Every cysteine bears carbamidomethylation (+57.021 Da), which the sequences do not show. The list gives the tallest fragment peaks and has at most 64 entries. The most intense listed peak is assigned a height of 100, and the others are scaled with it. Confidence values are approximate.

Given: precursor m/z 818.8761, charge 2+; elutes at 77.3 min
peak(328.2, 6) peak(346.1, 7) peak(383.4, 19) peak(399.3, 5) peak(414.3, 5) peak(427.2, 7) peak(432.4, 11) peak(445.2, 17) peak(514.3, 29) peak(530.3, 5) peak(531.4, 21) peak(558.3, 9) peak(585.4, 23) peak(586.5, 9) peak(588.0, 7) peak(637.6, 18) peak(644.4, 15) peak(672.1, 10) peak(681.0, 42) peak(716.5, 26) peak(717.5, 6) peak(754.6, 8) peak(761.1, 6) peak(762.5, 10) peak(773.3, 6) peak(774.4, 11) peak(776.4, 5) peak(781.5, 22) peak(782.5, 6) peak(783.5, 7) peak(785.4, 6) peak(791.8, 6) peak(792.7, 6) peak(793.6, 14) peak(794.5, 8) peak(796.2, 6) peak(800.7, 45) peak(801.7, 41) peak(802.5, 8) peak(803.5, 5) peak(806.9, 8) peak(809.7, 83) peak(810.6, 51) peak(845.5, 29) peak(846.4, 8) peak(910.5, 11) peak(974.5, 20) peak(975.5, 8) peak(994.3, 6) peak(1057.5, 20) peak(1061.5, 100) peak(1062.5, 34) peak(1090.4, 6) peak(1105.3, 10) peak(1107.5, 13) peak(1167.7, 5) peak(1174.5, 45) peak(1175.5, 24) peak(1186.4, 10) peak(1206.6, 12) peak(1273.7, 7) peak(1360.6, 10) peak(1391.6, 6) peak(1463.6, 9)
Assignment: EFSVISEEMAMHAR - 99%
Mods: none
Molecular formula: C69H109N19O23S2
Theoretical neutral mass: 1635.7385 Da
Precursor error: -0.5 ppm
Share of listed intensity explained: 61%
Bonds covered: 12 of 13
From protein: GTPase-activating protein GYP2 (MDR1, P53258)
Residues: 500-513
Taxon: Saccharomyces cerevisiae
Annotation:
peak(328.2, 6)(?) peak(346.1, 7)(b3-H2O) peak(383.4, 19)(y3) peak(399.3, 5)(?) peak(414.3, 5)(y7-H2O²⁺) peak(427.2, 7)(?) peak(432.4, 11)(?) peak(445.2, 17)(b4-H2O) peak(514.3, 29)(y4) peak(530.3, 5)(?) peak(531.4, 21)(y9²⁺) peak(558.3, 9)(b5-H2O) peak(585.4, 23)(y5) peak(586.5, 9)(y5 isotope) peak(588.0, 7)(y10²⁺) peak(637.6, 18)(y11²⁺) peak(644.4, 15)(?) peak(672.1, 10)(y12-H2O²⁺) peak(681.0, 42)(y12²⁺) peak(716.5, 26)(y6) peak(717.5, 6)(y6 isotope) peak(754.6, 8)(y13²⁺) peak(761.1, 6)(?) peak(762.5, 10)(?) peak(773.3, 6)(?) peak(774.4, 11)(b7-H2O) peak(776.4, 5)(?) peak(781.5, 22)(?) peak(782.5, 6)(?) peak(783.5, 7)(?) peak(785.4, 6)(?) peak(791.8, 6)(?) peak(792.7, 6)(?) peak(793.6, 14)(?) peak(794.5, 8)(?) peak(796.2, 6)(?) peak(800.7, 45)(?) peak(801.7, 41)(?) peak(802.5, 8)(?) peak(803.5, 5)(?) peak(806.9, 8)(?) peak(809.7, 83)(p-H2O²⁺) peak(810.6, 51)(?) peak(845.5, 29)(y7) peak(846.4, 8)(y7 isotope) peak(910.5, 11)(?) peak(974.5, 20)(y8) peak(975.5, 8)(y8 isotope) peak(994.3, 6)(?) peak(1057.5, 20)(?) peak(1061.5, 100)(y9) peak(1062.5, 34)(y9 isotope) peak(1090.4, 6)(?) peak(1105.3, 10)(?) peak(1107.5, 13)(?) peak(1167.7, 5)(?) peak(1174.5, 45)(y10) peak(1175.5, 24)(y10 isotope) peak(1186.4, 10)(?) peak(1206.6, 12)(?) peak(1273.7, 7)(y11) peak(1360.6, 10)(y12) peak(1391.6, 6)(b12) peak(1463.6, 9)(?)

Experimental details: The sample under study is from Saccharomyces cerevisiae. Sample details: material: mother cells; treatment: alpha-factor synchronization; time: one cell cycle after G1 release; fraction: fraction 5. The digesting enzyme was trypsin. The mass spectrometer used for acquisition was LTQ Orbitrap. Expect fragment mass errors of up to 0.5 m/z.